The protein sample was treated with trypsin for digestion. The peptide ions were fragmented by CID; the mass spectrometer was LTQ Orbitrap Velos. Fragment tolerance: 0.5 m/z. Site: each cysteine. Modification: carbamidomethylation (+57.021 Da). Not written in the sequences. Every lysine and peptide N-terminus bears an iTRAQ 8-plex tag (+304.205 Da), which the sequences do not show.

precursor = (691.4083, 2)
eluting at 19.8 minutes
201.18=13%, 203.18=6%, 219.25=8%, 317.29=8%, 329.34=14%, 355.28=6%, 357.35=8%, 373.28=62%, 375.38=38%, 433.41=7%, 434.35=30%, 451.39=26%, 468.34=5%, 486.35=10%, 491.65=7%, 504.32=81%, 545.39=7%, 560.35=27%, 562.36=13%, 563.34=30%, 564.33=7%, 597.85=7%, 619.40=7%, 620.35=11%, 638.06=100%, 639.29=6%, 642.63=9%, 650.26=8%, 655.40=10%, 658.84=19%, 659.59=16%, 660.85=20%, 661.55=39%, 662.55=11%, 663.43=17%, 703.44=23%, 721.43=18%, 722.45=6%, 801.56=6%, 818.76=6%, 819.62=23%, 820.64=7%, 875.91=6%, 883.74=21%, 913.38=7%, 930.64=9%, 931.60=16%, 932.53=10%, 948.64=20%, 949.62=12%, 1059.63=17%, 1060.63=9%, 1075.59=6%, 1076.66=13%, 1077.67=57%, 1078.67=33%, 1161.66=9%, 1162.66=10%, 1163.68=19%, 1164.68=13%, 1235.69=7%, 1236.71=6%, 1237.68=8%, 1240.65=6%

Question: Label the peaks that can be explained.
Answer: 433.41: y1-H2O, 434.35: b1, 451.39: y1, 545.39: b2-H2O, 563.34: b2, 620.35: b3, 661.55: y3, 662.55: y3 isotope, 703.44: b4-H2O, 721.43: b4, 722.45: b4 isotope, 801.56: y5-H2O, 819.62: y5, 820.64: y5 isotope, 930.64: y6-H2O, 931.60: b6, 932.53: b6 isotope, 948.64: y6, 949.62: y6 isotope

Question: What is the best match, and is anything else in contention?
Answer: {"EEGTPLK": "99%"}

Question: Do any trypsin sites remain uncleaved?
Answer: None were missed.

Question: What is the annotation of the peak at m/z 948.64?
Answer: The peak at m/z 948.64 comes from y6, that is, the last 6 residues (EGTPLK), charge 1+.